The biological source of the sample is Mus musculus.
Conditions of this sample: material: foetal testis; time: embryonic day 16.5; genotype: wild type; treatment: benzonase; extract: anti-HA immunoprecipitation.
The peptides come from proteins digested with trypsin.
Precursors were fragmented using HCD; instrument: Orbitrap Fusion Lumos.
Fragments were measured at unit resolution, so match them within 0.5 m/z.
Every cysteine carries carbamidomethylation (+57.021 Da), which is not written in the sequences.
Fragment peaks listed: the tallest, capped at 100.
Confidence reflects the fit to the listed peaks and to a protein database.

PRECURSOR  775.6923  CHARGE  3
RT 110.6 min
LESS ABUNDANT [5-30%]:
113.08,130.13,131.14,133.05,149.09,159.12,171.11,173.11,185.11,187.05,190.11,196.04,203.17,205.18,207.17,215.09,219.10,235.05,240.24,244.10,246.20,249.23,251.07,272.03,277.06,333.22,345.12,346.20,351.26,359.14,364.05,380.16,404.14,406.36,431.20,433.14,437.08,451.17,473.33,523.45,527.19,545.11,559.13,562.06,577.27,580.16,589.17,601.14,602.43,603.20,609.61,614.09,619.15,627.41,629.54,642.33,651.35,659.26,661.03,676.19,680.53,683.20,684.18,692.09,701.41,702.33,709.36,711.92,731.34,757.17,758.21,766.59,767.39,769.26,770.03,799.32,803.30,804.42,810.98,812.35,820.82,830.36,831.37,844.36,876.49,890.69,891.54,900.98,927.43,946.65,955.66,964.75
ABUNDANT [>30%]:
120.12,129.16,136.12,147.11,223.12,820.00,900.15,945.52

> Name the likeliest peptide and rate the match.
YSFECTDGSSFVDEVEKVVK, 0.99

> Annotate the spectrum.
147.11	y1
246.20	y2
473.33	y4
602.43	y5
701.41	y6
945.52	y8
711.92	y13(2+)
820.00	y15(2+)
900.15	y16(2+)
251.07	b2
527.19	b4
129.16	y1-18
380.16	b3-18
223.12	a2
120.12	immonium F
136.12	immonium Y
702.33	y6 M+1
946.65	y8 M+1

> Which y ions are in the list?
y1, y2, y4, y5, y6, y8, y13, y15 and y16.